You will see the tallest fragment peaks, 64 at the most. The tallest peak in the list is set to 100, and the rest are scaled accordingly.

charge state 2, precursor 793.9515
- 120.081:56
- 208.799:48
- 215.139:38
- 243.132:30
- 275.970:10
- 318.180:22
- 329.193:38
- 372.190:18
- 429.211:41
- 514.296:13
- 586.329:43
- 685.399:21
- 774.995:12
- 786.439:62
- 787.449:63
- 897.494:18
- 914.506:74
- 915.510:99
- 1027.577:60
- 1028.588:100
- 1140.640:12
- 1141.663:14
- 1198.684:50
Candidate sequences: {"ELFGLLQTVSGIGPR": "very strong"}
Chemical formula: C72H119N19O21 | Bonds covered: 7 of 14 | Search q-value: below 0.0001 | Residues whose order the peaks leave open: E1-L2, F3-L5, S10-I12, G13-R15
Ions assigned:
- immonium F, 120.081
- a2, 215.139
- b2, 243.132
- LFG internal, 318.180
- y3, 329.193
- b3-H2O, 372.190
- b4-H2O, 429.211
- y10++, 514.296
- y6, 586.329
- y7, 685.399
- y8, 786.439
- y8 13C, 787.449
- y9-NH3, 897.494
- y9, 914.506
- y10, 1027.577

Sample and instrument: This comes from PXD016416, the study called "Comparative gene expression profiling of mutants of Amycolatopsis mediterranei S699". The sample originates from Amycolatopsis mediterranei S699. Recorded for this sample: material: cells. The digesting enzyme was trypsin. Which instrument? Q Exactive.